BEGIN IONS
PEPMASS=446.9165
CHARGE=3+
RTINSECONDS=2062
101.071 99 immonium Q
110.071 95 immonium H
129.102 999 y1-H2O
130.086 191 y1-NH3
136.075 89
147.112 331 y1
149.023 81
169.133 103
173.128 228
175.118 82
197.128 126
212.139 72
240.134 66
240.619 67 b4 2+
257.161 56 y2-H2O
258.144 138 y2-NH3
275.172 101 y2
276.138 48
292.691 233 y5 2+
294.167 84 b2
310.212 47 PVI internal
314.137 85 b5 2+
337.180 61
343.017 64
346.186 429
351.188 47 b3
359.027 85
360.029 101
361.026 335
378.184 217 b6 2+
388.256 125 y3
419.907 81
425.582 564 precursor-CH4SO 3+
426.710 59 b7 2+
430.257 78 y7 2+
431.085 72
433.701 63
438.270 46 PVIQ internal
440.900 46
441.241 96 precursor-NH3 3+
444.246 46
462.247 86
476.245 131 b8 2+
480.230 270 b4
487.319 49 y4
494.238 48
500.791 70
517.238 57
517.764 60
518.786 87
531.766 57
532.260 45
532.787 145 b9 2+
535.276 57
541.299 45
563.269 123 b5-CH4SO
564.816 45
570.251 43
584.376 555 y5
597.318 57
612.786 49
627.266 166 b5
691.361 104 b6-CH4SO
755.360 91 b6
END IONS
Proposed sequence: RHGEM[Oxidation]KPVIQK
Reliability: 0.99
Mods: oxidation on M5
Calculated mass: 1337.7238 Da
Explained intensity: 64%
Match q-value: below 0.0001
Precursor neutral mass: 1337.728 Da
Order taken from the database: R1-H2

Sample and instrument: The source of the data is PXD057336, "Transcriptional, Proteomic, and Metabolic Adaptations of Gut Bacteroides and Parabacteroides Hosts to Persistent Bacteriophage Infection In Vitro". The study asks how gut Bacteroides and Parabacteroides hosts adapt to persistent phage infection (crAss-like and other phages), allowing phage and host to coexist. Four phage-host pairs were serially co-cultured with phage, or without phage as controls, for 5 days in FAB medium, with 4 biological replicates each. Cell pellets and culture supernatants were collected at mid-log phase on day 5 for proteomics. Digestion of the proteins employed trypsin. Peptides were fragmented with HCD and the spectra were recorded on Orbitrap Exploris 480.